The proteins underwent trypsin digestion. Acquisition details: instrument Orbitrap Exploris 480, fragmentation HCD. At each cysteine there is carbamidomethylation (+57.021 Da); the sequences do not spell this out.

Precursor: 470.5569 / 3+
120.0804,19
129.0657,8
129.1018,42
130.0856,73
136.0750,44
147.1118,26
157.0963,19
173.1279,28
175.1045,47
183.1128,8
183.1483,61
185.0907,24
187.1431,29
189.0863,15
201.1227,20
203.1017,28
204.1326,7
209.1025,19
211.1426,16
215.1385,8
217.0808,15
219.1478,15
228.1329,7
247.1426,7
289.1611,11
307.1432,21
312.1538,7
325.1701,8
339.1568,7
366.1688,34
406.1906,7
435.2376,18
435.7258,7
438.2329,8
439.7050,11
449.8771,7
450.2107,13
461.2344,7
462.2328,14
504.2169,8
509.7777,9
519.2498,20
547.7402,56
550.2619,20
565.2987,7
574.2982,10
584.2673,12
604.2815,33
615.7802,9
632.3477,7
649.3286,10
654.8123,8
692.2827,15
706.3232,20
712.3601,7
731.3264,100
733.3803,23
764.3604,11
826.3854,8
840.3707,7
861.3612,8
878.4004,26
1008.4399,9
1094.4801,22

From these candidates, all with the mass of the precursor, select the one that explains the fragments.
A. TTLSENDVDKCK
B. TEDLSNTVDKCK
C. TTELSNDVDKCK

Answer: A

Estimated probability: 0.99
Explained peaks: y1 = 147.1118, y2 = 307.1432, y3 = 435.2376, y4 = 550.2619, y5 = 649.3286, y5 2+ = 325.1701, y6 = 764.3604, y7 = 878.4004, y7 2+ = 439.7050, y8 2+ = 504.2169, y9 = 1094.4801, y9 2+ = 547.7402, y10 2+ = 604.2815, y11 2+ = 654.8123, b2 = 203.1017, y1-H2O = 129.1018, y1-NH3 = 130.0856, y7-NH3 = 861.3612, b2-H2O = 185.0907, a2 = 175.1045